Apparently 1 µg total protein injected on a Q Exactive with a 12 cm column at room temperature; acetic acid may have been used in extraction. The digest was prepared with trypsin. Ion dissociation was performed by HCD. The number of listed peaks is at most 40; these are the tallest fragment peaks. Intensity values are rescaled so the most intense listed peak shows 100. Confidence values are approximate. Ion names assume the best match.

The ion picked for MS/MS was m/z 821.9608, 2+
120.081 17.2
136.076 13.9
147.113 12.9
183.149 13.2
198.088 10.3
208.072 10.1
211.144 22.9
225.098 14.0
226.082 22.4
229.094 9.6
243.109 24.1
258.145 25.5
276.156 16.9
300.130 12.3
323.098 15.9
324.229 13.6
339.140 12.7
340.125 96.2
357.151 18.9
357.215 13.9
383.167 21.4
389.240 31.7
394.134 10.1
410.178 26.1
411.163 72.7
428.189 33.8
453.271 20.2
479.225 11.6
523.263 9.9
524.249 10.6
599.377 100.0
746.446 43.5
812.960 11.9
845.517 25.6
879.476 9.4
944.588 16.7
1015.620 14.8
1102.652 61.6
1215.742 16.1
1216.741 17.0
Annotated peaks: immonium F at 120.081, y1 at 147.113, internal PI-CO at 183.149, internal PI at 211.144, b2-H2O at 225.098, b2-NH3 at 226.082, internal NN at 229.094, b2 at 243.109, y2-H2O at 258.145, y2 at 276.156, internal NNA at 300.130, internal PII at 324.229, b3-H2O at 339.140, b3-NH3 at 340.125, b3 at 357.151, internal SAVV at 357.215, y3 at 389.240, b4-H2O at 410.178, b4-NH3 at 411.163, b4 at 428.189, internal PIIE at 453.271, b5-H2O at 523.263, b5-NH3 at 524.249, y5 at 599.377, y6 at 746.446, prec-H2O²⁺ at 812.960, y7 at 845.517, b9-H2O at 879.476, y8 at 944.588, y9 at 1015.620, y10 at 1102.652, y11 at 1215.742, y11 iso1 at 1216.741
Likeliest peptide: QNNAISAVVFPIIEK (secure, 99%)
Precursor error: -1.2 ppm | Cleavages seen: 12 of 14 | Precursor neutral mass: 1641.907 Da | Residues whose order the peaks leave open: Q1-N2, P11-I12